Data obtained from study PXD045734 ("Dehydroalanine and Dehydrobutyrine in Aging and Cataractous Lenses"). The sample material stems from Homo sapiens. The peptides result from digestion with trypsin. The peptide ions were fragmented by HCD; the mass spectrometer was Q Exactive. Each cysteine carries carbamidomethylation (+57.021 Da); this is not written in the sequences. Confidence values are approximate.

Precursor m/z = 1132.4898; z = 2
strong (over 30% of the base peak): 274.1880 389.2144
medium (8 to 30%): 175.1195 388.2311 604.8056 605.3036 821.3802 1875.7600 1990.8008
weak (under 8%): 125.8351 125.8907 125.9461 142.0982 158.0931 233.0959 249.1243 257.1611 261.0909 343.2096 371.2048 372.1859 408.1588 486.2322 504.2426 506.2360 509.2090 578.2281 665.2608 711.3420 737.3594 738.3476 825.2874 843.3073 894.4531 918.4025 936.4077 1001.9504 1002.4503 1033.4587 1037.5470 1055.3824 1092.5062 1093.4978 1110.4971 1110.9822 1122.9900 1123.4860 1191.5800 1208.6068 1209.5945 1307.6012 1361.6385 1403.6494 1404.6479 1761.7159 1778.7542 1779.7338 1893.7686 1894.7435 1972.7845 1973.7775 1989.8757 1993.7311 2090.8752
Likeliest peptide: MEFTSSCPN(+0.98)VSERSFDN(+0.98)VR (prob. 99%)
Molecular formula: C93H142N26O36S2; Intensity explained: 76%; Taxon: Homo sapiens; Precursor neutral mass: 2262.965 Da
Peak assignments:
175.1195,y1
274.1880,y2
389.2144,y3
504.2426,y4
738.3476,y6
894.4531,y7
1209.5945,y10
605.3036,y10++
711.3420,y12++
1002.4503,y17++
261.0909,b2
408.1588,b3
509.2090,b4
843.3073,b7
1055.3824,b9
1875.7600,b16
1990.8008,b17
158.0931,y1-NH3
257.1611,y2-NH3
371.2048,y3-H2O
372.1859,y3-NH3
486.2322,y4-H2O
1092.5062,y9-H2O
1093.4978,y9-NH3
1191.5800,y10-H2O
1307.6012,y11-NH3
1403.6494,y12-H2O
1404.6479,y12-NH3
578.2281,b5-H2O
665.2608,b6-H2O
825.2874,b7-H2O
1972.7845,b17-H2O
1973.7775,b17-NH3
233.0959,a2
1123.4860,p-H2O++
249.1243,FT internal
506.2360,RSFD internal